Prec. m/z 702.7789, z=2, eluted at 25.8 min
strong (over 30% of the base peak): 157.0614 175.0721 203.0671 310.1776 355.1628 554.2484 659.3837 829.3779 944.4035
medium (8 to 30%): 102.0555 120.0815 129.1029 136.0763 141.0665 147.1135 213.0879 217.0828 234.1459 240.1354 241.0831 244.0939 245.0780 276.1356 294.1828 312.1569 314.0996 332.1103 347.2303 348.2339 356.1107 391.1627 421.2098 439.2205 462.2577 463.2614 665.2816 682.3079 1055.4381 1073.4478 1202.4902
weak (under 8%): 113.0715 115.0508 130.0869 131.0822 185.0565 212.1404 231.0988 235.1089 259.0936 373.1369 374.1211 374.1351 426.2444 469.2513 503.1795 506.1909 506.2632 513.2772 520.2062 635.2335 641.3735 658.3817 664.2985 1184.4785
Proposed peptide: SDEEDFQDEYK
Est. probability: 99%
Monoisotopic mass: 1403.5365 Da
Bonds covered: 9 of 10
Protein match: Sarcoplasmic reticulum histidine-rich calcium-binding protein (HRC, P23327)
Residues: 401-411
Species: Homo sapiens
Observed mass: 1403.543 Da
Stretches of unproven order: S1-D2
Interpreted peaks: y(1) +K = 147.1135; y(2) +Y = 310.1776; y(3) +E = 439.2205; y(4) +D = 554.2484; y(5) +Q = 682.3079; y(6) +F = 829.3779; y(7) +D = 944.4035; y(8) +E = 1073.4478; y(9) +E = 1202.4902; b(2) +SD = 203.0671; b(3) +E = 332.1103; y(1)-H2O = 129.1029; y(1)-NH3 = 130.0869; y(3)-H2O = 421.2098; y(5)-H2O = 664.2985; y(5)-NH3 = 665.2816; y(8)-H2O = 1055.4381; y(9)-H2O = 1184.4785; b(2)-H2O = 185.0565; b(3)-H2O = 314.0996; a(2) = 175.0721; int(DE-CO) = 217.0828; int(EE-CO) = 231.0988; int(EE-H2O) = 241.0831; int(QD) = 244.0939; int(DE) = 245.0780; int(EE) = 259.0936; int(FQ) = 276.1356; int(DEE-H2O) = 356.1107; int(QDE) = 373.1369; int(DEE) = 374.1211; int(DFQ) = 391.1627; int(DFQD) = 506.1909; int(EDFQ) = 520.2062; imm(E) = 102.0555; imm(F) = 120.0815; imm(Y) = 136.0763

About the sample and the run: Organism: Homo sapiens. Sample details: clinical group: histologically normal; time: adult; material: heart; extract: basic reversed-phase peptide fractionation; method: basic reversed-phase fractionation, LTQ Orbitrap Velos; fraction: 24. Cleavage enzyme: trypsin. The experiment used HCD for fragmentation.